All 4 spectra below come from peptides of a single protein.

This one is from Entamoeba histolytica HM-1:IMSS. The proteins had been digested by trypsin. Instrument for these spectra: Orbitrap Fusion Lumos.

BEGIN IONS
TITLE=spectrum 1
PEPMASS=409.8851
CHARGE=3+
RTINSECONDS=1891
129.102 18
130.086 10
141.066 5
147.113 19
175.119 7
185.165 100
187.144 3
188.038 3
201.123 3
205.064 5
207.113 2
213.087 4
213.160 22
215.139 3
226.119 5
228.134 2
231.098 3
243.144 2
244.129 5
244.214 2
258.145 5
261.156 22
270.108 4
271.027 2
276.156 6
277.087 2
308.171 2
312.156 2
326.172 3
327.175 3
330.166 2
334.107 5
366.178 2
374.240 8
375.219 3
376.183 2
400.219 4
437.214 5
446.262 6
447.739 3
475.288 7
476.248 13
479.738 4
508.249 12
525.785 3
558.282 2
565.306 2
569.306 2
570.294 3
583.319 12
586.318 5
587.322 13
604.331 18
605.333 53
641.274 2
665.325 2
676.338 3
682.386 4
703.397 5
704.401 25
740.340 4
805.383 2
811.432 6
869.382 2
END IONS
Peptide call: LVGM(ox)EVHAVEK
Confidence in the match: very strong
Could also be: none close
Annotated peaks: y1-H2O 129.102, y1-NH3 130.086, y1 147.113, a2 185.165, GM(ox) internal 205.064, b2 213.160, y2-H2O 258.145, y2 276.156, M(ox)E internal 277.087, VHA internal 308.171, GM(ox)E internal 334.107, EVH internal 366.178, EVHA internal 437.214, y4 446.262, y8-CH4SO^2+ 447.739, y9-CH4SO^2+ 476.248, y8^2+ 479.738, y9^2+ 508.249, y5-H2O 565.306, y5 583.319, y6 682.386, y7 811.432
Probably co-isolated: LVETLNK, 2+, precursor 408.74. Ions: y2 261.156, y3 374.240, y4 475.288, y5 604.331, y6 703.397

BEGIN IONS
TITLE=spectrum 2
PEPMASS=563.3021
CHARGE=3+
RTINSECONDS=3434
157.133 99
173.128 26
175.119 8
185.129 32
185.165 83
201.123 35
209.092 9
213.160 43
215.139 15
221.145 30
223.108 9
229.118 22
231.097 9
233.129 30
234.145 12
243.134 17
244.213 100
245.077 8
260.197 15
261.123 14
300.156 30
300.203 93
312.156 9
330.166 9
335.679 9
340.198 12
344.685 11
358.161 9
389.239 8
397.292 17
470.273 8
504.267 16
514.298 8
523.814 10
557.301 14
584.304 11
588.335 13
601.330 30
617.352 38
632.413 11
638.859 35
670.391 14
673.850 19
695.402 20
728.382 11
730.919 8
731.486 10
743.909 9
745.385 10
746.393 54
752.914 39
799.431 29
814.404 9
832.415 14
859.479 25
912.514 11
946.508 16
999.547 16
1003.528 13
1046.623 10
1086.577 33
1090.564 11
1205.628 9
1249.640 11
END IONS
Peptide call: VLEPYSSIELSHVSK
Confidence in the match: very strong
Could also be: none close
Annotated peaks: a2 185.165, b2 213.160, y2 234.145, SIE-H2O internal 312.156, SIE internal 330.166, y4 470.273, y5 557.301, b5-H2O 584.304, y6 670.391, y12^2+ 673.850, y7 799.431, y8 912.514, y9 999.547, y10 1086.577, y11 1249.640

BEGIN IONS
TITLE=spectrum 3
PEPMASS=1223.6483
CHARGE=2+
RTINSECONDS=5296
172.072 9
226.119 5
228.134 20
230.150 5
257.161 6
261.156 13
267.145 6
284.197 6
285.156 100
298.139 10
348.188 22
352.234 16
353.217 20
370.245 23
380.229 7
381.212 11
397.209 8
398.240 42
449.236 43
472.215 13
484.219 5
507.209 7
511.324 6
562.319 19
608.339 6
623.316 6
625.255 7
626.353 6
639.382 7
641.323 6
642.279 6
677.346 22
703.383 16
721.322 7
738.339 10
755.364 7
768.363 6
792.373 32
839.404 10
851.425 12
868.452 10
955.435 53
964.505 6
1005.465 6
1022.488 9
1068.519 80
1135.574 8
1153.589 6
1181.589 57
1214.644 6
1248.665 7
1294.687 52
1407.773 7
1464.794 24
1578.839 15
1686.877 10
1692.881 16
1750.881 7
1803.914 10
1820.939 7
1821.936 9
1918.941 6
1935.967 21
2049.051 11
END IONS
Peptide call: INGIIDQNNGILILYDDITSNK
Confidence in the match: very strong
Could also be: none close
Annotated peaks: NG internal 172.072, b2 228.134, a3 257.161, y2 261.156, b3-H2O 267.145, GII internal 284.197, b3 285.156, y3 348.188, a4 370.245, b4-H2O 380.229, b4-NH3 381.212, b4 398.240, y4 449.236, LYDD internal 507.209, b5 511.324, y5 562.319, b6-H2O 608.339, b6 626.353, y6 677.346, y7 792.373, b8-NH3 851.425, b8 868.452, y8 955.435, b10-NH3 1022.488, y9 1068.519, b11-NH3 1135.574, p-H2O^2+ 1214.644, b12-NH3 1248.665, y11 1294.687, y12 1407.773, y13 1464.794, y14 1578.839, y15 1692.881, y16-NH3 1803.914, y16 1820.939, y16 iso1 1821.936, y17-NH3 1918.941, y17 1935.967, y18 2049.051
Probably co-isolated: VPAEWANAPLETVTKIEAPEFVTDVLM(ox)PQLAM(ox)K, 3+, precursor 1224.30. Ions: b4 397.209, y6 703.383, b7 768.363, b8 839.404, y15 1750.881

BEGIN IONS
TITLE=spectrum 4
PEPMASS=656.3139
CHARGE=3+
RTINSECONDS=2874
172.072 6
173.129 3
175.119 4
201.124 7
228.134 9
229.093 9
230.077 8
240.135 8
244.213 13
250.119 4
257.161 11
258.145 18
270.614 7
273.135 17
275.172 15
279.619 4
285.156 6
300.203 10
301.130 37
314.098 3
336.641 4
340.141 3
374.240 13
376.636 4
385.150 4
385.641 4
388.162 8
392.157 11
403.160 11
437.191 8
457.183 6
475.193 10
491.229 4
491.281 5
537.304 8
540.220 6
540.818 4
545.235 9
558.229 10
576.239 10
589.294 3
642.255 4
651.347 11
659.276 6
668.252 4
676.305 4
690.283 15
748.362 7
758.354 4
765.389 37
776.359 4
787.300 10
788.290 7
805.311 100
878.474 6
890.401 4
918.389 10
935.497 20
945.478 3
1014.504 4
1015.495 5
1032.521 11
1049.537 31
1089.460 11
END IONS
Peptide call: HYSSTNDINGLNNYVQK
Confidence in the match: very strong
Could also be: none close
Annotated peaks: NG internal 172.072, IN internal 228.134, b4-H2O^2+ 229.093, ND internal 230.077, y2-H2O 257.161, y2-NH3 258.145, a2 273.135, y2 275.172, b5-H2O^2+ 279.619, ING internal 285.156, b2 301.130, b6-H2O^2+ 336.641, y3 374.240, b3 388.162, NNY internal 392.157, b7^2+ 403.160, b4-H2O 457.183, b4 475.193, y4 537.304, b10^2+ 545.235, b5-H2O 558.229, b5 576.239, y5 651.347, b6 690.283, y6-NH3 748.362, y6 765.389, b7-H2O 787.300, b7-NH3 788.290, b7 805.311, y7 878.474, a8 890.401, b8 918.389, y8 935.497, y9-NH3 1032.521, y9 1049.537, b10 1089.460

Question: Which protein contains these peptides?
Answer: Proteasome regulatory subunit, putative (EHI_182600, C4LV41).

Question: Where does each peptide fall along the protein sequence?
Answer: HYSSTNDINGLNNYVQK (10-26), VLEPYSSIELSHVSK (292-306), LVGMEVHAVEK (307-317), INGIIDQNNGILILYDDITSNK (328-349).

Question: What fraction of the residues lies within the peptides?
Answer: The protein has 385 residues and they cover 65 of them (17%).